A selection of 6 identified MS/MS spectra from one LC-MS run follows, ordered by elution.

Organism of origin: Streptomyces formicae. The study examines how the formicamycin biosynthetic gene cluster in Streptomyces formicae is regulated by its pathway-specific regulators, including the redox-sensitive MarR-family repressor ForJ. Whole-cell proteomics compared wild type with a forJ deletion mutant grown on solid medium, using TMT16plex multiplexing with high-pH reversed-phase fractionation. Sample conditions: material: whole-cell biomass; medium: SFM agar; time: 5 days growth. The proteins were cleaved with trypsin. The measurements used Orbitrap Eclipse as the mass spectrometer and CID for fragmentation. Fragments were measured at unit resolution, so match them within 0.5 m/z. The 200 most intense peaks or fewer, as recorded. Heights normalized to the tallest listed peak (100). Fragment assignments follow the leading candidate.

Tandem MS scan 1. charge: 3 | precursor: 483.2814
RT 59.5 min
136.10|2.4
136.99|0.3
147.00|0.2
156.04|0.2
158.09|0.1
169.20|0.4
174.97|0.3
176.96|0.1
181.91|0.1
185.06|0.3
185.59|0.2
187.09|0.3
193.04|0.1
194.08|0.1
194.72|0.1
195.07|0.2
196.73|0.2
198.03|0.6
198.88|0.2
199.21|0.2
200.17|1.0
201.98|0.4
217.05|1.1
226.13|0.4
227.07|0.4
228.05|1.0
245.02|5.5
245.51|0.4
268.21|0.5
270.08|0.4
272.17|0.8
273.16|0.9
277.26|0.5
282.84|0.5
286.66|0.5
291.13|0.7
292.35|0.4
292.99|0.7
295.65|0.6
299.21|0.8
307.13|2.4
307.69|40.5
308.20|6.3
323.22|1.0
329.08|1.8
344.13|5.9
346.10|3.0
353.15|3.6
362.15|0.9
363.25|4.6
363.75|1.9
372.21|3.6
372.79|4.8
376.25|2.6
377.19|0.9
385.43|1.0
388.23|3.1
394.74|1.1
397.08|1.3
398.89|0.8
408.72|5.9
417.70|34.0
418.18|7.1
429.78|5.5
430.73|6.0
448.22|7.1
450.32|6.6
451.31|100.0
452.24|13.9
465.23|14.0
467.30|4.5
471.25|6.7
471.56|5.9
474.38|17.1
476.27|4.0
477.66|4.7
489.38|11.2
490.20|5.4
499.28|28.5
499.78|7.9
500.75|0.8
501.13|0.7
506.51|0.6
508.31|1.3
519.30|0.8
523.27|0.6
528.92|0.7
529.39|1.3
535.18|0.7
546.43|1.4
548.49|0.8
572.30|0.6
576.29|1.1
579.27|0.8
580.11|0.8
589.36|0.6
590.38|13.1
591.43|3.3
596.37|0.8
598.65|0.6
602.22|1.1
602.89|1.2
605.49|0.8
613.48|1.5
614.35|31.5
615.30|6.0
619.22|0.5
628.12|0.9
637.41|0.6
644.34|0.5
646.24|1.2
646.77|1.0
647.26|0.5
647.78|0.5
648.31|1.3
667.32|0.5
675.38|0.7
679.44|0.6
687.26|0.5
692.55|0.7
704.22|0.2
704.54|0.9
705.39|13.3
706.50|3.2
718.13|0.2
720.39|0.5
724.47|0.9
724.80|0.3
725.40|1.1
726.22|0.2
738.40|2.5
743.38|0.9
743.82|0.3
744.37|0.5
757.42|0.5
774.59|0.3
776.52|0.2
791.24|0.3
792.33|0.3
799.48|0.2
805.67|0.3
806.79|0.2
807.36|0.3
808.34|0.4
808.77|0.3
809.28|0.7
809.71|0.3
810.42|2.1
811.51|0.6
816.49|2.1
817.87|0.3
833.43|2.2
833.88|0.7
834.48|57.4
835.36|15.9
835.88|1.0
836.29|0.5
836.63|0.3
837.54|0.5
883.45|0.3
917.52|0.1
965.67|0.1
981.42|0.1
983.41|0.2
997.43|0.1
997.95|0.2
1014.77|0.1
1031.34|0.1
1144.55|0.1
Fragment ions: 451.31 y1+ +K[TMTpro]; 614.35 y2+ +Y; 307.69 y2++; 372.21 y3++ +E; 429.78 y4++ +D; 376.25 b1+ +[TMTpro]-A; 489.38 b2+ +L; 590.38 b3+ +T; 705.39 b4+ +D; 353.15 b4++; 834.48 b5+ +E; 417.70 b5++; 499.28 b6++ +Y; 816.49 b5-H2O+; 408.72 b5-H2O++; 136.10 Y immonium; 377.19 b1+ iso1; 452.24 y1+ iso1; 591.43 b3+ iso1; 615.30 y2+ iso1; 706.50 b4+ iso1; 835.36 b5+ iso1
Plausible peptides: {"[TMTpro]-ALTDEYK[TMTpro]": "99%"}
Modifications: a TMTpro tag on the N-terminus and a TMTpro tag on K7 | Chemical formula: C53[13C]14H108N10[15N]4O20 | Calculated monoisotopic mass: 1446.8215 Da | Mass error: +0.6 ppm | Order not shown by the fragments: none

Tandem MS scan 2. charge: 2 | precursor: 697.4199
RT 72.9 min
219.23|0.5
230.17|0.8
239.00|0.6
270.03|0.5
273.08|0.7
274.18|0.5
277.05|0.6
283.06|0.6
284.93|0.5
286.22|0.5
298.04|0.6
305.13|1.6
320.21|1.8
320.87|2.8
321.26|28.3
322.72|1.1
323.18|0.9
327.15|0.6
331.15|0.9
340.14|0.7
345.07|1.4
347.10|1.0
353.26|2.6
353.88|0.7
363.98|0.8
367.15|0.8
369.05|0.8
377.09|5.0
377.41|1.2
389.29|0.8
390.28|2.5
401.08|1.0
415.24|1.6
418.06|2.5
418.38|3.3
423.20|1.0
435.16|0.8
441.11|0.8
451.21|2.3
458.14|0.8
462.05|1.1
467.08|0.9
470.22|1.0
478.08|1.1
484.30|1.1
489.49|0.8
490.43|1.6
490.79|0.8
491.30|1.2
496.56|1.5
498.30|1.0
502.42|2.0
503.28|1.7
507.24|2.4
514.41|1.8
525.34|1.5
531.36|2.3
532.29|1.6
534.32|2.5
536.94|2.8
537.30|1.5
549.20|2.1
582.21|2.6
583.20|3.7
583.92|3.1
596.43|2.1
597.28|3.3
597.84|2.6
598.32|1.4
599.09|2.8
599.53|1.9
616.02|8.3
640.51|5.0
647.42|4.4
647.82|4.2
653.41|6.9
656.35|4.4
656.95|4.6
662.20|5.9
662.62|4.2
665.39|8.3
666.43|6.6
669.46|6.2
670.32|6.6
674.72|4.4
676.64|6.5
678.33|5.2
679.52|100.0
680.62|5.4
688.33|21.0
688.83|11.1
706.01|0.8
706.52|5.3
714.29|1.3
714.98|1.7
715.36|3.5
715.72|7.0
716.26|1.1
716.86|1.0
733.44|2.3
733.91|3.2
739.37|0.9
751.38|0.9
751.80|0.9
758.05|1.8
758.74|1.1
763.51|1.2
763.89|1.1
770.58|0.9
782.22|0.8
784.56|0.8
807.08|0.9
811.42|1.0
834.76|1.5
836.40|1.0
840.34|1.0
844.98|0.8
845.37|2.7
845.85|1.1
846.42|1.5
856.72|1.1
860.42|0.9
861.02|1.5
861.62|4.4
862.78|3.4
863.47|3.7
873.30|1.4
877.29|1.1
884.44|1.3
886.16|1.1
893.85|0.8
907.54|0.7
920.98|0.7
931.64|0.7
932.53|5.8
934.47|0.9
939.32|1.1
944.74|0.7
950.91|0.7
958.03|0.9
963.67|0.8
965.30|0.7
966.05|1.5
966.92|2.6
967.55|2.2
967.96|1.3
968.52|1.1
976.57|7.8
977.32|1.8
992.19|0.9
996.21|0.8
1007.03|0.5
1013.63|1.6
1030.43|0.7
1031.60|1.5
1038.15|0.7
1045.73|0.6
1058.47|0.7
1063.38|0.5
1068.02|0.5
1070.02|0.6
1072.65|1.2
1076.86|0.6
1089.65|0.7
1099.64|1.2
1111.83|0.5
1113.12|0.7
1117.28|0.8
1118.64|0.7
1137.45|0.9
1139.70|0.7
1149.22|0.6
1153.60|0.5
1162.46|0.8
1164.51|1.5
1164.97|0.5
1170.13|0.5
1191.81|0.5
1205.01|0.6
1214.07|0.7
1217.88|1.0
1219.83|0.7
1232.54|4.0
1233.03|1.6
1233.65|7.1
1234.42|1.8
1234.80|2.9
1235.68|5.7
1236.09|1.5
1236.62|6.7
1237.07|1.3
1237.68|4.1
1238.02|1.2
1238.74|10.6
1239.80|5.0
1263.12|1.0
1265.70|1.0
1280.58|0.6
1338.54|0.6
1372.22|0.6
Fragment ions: 549.20 y5+; 863.47 y8+ +NIS; 976.57 y9+ +I; 418.38 b1+ +[TMTpro]-I; 932.53 b6+; 390.28 a1+; 688.33 precursor-H2O++
Plausible peptides: {"[TMTpro]-IINISSVSTR": "90%"}
Modifications: a TMTpro tag on the N-terminus | Chemical formula: C54[13C]7H109N15[15N]2O19 | Calculated monoisotopic mass: 1392.8261 Da | Mass error: -0.6 ppm | Order not shown by the fragments: N3-S5, V7-R10

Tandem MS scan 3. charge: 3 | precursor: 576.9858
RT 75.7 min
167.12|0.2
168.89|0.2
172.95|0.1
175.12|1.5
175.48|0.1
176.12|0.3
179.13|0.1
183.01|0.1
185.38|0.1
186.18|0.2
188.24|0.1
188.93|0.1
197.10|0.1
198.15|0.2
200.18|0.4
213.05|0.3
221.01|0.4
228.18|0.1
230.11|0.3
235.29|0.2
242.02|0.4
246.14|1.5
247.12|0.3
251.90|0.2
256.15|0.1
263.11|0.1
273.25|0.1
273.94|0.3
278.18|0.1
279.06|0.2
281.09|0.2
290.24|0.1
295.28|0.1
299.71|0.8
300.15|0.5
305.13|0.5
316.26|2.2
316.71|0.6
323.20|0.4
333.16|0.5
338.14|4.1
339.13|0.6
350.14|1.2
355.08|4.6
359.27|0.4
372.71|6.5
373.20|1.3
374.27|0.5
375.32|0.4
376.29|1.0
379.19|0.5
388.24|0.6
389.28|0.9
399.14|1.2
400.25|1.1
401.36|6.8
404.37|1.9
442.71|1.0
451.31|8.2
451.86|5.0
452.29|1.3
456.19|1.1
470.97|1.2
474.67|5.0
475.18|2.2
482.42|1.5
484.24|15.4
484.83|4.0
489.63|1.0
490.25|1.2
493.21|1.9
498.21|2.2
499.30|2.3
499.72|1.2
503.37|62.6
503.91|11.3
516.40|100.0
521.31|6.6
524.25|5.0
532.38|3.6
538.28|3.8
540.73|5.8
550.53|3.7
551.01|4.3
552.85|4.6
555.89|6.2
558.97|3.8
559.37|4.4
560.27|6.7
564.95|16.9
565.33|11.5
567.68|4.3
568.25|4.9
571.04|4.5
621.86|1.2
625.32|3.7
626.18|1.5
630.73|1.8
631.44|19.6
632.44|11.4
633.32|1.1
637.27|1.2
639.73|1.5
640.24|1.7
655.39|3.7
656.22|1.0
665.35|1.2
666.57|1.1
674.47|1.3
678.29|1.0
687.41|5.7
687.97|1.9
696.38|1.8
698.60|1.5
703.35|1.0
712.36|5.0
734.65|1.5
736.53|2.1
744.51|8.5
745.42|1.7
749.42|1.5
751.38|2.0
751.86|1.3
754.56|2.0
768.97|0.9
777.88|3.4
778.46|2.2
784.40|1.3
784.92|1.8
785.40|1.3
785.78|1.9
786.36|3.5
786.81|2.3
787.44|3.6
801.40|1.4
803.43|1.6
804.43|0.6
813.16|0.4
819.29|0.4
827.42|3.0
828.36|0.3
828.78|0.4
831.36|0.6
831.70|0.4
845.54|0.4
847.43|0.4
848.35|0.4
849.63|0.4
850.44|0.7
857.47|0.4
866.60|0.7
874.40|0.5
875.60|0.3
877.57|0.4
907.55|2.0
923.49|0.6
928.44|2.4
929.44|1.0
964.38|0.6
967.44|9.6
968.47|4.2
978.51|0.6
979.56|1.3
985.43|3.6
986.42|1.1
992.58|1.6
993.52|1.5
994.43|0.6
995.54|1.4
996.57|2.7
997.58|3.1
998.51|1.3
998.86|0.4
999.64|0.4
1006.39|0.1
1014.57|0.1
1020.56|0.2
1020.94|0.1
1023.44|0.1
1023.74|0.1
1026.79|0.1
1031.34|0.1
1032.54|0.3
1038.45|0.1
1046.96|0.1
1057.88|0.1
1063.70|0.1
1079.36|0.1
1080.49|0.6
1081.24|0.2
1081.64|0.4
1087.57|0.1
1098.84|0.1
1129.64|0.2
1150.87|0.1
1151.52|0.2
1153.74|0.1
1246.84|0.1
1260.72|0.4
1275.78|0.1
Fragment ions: 338.14 y2+ +YR; 451.31 y3+ +L; 538.28 y4+ +S; 625.32 y5+ +S; 712.36 y6+ +S; 827.42 y7+ +D; 928.44 y8+ +T; 985.43 y9+ +G; 560.27 b3+ +[TMTpro]-LAA; 631.44 b4+ +A; 744.51 b5+ +L; 451.86 b7++ +GT; 552.85 b9++ +DS; 521.31 y4-NH3+; 967.44 y9-H2O+; 484.24 y9-H2O++; 687.41 b12-H2O++; 532.38 a3+; 626.18 y5+ iso1; 745.42 b5+ iso1; 828.36 y7+ iso1; 929.44 y8+ iso1; 986.42 y9+ iso1
Plausible peptides: {"[TMTpro]-LAAALGTDSSSLYR": "99%"}
Modifications: a TMTpro tag on the N-terminus | Chemical formula: C69[13C]7H126N18[15N]2O25 | Calculated monoisotopic mass: 1727.9379 Da | Mass error: -1.3 ppm | Order not shown by the fragments: L1-A3, Y13-R14

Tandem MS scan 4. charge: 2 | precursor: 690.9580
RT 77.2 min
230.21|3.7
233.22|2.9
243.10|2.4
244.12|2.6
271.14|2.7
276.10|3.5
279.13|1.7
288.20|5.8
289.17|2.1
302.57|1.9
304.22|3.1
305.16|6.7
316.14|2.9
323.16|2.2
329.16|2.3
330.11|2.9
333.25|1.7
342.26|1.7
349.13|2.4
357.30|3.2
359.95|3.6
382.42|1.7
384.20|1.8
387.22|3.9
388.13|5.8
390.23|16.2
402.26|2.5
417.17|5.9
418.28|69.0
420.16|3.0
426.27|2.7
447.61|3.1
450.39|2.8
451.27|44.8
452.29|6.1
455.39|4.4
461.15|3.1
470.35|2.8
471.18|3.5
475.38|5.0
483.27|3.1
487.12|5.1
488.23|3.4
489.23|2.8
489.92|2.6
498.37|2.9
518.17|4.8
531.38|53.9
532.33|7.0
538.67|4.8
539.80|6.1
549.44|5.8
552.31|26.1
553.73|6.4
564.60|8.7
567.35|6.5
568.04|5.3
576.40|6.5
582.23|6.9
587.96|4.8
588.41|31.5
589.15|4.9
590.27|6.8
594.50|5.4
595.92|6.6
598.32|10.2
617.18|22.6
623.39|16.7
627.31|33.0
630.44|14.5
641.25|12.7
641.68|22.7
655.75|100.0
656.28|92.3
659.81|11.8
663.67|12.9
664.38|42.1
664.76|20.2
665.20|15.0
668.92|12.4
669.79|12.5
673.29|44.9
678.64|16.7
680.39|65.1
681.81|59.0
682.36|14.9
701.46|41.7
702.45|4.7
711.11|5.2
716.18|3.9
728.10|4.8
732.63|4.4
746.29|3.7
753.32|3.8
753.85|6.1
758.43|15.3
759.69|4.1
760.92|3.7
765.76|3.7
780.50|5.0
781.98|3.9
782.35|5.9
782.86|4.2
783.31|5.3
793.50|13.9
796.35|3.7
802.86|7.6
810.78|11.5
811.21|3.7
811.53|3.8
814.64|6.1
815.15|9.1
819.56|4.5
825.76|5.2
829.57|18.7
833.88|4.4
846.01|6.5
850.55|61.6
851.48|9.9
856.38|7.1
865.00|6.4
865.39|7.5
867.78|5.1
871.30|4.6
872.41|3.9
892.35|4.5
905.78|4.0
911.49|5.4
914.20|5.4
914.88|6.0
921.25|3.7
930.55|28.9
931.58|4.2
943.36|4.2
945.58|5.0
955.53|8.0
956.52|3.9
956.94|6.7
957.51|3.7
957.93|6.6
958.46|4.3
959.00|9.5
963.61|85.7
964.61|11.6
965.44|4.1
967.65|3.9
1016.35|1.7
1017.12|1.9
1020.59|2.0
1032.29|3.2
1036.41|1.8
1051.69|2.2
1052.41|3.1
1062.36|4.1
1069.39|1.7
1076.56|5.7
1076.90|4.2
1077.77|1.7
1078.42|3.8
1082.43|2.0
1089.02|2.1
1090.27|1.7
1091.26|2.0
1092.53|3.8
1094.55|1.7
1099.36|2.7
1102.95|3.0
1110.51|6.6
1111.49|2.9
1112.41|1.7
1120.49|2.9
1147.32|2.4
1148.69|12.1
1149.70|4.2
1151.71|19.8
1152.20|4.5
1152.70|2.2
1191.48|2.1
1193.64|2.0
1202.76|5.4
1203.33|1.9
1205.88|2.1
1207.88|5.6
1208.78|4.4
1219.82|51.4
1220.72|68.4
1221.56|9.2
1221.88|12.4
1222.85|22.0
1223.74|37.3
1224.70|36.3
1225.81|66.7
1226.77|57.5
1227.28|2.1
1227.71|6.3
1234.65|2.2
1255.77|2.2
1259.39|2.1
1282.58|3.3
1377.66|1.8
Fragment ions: 451.27 y1+ +K[TMTpro]; 552.31 y2+ +T; 623.39 y3+ +A; 680.39 y4+ +G; 793.50 y5+ +L; 850.55 y6+ +G; 963.61 y7+ +L; 418.28 b1+ +[TMTpro]-L; 531.38 b2+ +L; 588.41 b3+ +G; 701.46 b4+ +L; 758.43 b5+ +G; 829.57 b6+ +A; 930.55 b7+ +T; 945.58 y7-H2O+; 390.23 a1+; 681.81 precursor-H2O++; 452.29 y1+ iso1; 532.33 b2+ iso1; 702.45 b4+ iso1; 851.48 y6+ iso1; 931.58 b7+ iso1; 964.61 y7+ iso1
Plausible peptides: {"[TMTpro]-LLGLGATK[TMTpro]": "99%"}
Modifications: a TMTpro tag on the N-terminus and a TMTpro tag on K8 | Chemical formula: C51[13C]14H115N11[15N]4O16 | Calculated monoisotopic mass: 1379.8997 Da | Mass error: +1.2 ppm | Order not shown by the fragments: none

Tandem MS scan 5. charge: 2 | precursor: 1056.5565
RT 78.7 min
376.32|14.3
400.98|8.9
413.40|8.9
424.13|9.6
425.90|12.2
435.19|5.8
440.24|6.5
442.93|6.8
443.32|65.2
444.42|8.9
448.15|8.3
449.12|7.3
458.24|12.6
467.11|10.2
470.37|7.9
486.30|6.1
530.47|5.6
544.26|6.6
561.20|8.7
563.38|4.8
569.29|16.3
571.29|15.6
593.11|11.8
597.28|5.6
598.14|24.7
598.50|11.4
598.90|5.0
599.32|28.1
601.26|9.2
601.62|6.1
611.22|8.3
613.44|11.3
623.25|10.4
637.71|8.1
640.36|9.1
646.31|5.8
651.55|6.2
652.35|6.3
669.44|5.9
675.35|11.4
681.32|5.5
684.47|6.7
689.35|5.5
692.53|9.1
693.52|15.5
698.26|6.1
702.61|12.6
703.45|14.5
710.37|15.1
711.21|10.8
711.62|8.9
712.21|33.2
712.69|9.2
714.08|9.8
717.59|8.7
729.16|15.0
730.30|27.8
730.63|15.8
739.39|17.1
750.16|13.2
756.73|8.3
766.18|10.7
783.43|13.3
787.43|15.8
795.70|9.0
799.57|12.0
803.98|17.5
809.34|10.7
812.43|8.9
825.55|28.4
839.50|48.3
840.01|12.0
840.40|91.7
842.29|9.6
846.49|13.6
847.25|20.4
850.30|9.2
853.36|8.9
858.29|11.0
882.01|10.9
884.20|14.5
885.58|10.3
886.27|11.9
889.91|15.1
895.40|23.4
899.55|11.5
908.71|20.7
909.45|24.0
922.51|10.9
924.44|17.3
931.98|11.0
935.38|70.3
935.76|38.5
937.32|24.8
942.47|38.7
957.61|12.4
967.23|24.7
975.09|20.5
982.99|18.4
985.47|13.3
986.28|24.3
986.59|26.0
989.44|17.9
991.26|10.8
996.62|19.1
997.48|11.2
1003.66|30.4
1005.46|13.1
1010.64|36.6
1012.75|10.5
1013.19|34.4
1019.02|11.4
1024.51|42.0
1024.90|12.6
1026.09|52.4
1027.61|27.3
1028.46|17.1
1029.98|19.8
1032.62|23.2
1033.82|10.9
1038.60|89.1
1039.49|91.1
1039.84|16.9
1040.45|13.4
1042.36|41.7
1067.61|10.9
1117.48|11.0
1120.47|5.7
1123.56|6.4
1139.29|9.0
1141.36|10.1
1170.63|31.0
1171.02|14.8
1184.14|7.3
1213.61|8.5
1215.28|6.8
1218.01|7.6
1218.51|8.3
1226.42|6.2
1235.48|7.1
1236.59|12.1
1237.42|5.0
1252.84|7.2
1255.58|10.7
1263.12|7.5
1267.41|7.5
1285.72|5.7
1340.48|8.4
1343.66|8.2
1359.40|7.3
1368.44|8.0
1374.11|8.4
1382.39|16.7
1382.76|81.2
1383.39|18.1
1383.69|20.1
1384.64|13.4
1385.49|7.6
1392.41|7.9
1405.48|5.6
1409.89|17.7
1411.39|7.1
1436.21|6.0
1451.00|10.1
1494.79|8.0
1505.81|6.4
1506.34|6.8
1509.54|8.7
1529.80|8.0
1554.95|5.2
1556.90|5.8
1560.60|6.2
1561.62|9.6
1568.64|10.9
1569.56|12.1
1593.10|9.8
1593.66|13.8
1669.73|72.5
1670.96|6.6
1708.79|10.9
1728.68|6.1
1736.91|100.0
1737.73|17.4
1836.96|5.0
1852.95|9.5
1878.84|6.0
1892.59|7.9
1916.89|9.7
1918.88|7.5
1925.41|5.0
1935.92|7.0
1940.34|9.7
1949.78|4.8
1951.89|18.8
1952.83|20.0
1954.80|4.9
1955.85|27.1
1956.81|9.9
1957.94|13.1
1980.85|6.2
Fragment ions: 443.32 y5+; 942.47 y9+; 1285.72 y12+ +VED; 1382.76 y13+ +P; 1568.64 y15+ +SV; 1736.91 y17+ +PA; 376.32 b1+ +[TMTpro]-A; 544.26 b3+ +PA; 730.30 b5+ +SV; 1170.63 b9+; 1554.95 b12+ +VWV; 1669.73 b13+ +D; 613.44 b4-H2O+; 809.34 b6-H2O+; 1708.79 b14-H2O+; 799.57 a6+; 1027.61 a8+; 444.42 y5+ iso1; 1569.56 y15+ iso1; 1737.73 y17+ iso1
Plausible peptides: {"[TMTpro]-APASVPVEDVWVDGPGGR": "90%"}
Modifications: a TMTpro tag on the N-terminus | Chemical formula: C88[13C]7H147N23[15N]2O29 | Calculated monoisotopic mass: 2111.0972 Da | Mass error: +0.6 ppm | Order not shown by the fragments: P2-A3, S4-V5, V7-D9, V10-V12, G14-R18

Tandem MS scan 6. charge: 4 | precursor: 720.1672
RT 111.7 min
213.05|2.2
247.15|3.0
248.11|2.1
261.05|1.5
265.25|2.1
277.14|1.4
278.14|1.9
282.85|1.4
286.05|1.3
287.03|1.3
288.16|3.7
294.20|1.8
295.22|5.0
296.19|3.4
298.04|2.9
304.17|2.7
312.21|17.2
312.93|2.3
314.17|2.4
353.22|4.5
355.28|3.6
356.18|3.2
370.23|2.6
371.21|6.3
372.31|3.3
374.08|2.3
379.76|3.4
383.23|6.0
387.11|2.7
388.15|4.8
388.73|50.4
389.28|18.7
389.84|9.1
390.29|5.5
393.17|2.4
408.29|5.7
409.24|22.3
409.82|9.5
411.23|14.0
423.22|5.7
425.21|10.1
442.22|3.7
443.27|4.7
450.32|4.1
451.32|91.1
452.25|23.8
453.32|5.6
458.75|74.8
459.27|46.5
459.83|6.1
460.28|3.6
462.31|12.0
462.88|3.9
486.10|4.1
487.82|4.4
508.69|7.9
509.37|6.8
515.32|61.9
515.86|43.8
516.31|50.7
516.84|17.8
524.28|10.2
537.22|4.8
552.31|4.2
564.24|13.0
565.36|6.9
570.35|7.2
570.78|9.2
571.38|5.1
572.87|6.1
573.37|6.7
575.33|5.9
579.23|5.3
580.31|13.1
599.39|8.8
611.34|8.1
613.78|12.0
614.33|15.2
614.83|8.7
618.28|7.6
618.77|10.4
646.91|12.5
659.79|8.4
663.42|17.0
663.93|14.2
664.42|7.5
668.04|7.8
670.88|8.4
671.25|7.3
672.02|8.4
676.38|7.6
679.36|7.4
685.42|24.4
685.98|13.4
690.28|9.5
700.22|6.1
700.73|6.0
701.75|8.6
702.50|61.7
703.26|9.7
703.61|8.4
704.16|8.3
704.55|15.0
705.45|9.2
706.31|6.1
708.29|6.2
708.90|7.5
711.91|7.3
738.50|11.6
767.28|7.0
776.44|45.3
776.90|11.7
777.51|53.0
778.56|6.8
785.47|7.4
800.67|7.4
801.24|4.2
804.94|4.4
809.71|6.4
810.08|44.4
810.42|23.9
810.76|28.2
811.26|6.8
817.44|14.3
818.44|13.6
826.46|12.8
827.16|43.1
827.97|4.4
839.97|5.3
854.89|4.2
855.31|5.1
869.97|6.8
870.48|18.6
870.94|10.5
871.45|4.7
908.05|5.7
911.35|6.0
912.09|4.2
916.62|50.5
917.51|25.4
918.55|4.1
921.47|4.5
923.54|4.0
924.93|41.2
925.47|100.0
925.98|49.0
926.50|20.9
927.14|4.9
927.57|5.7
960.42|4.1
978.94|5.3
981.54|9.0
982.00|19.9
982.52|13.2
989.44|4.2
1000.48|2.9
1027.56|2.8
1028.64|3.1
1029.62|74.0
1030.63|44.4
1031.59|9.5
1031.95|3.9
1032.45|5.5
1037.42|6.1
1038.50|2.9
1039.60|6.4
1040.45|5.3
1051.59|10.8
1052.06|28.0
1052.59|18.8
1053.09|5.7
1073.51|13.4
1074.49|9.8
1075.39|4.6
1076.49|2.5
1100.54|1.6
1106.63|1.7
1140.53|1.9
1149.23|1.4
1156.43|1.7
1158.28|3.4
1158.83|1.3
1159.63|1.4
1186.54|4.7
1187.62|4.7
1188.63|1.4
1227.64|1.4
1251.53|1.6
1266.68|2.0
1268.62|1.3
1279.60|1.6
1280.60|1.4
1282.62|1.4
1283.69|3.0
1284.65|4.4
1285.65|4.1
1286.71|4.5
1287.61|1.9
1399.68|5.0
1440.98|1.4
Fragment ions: 451.32 y1+ +K[TMTpro]; 564.24 y2+ +L; 679.36 y3+ +D; 776.44 y4+ +P; 388.73 y4++; 923.54 y5+ +F; 462.31 y5++; 663.42 y9++; 827.16 y12++ +DVL; 925.47 y14++ +PV; 982.00 y15++ +L; 575.33 b3+ +[TMTpro]-NGV; 704.55 b4+ +E; 817.44 b5+ +L; 916.62 b6+ +V; 1029.62 b7+ +L; 515.32 b7++; 670.88 b10++ +PVD; 776.90 b12++ +VL; 826.46 b13++ +V; 870.48 b14++ +S; 1052.06 b17++ +TDF; 459.27 b2-NH3+ or b6++; 452.25 y1+ iso1; 917.51 b6+ iso1; 1030.63 b7+ iso1
Plausible peptides: {"[TMTpro]-NGVELVLPVDVLVSTDFPDLK[TMTpro]": "99%"}
Modifications: a TMTpro tag on the N-terminus and a TMTpro tag on K21 | Chemical formula: C120[13C]14H219N25[15N]4O39 | Calculated monoisotopic mass: 2876.6396 Da | Mass error: +0.0 ppm | Order not shown by the fragments: N1-V3, P8-V9, V11-L12, T15-D16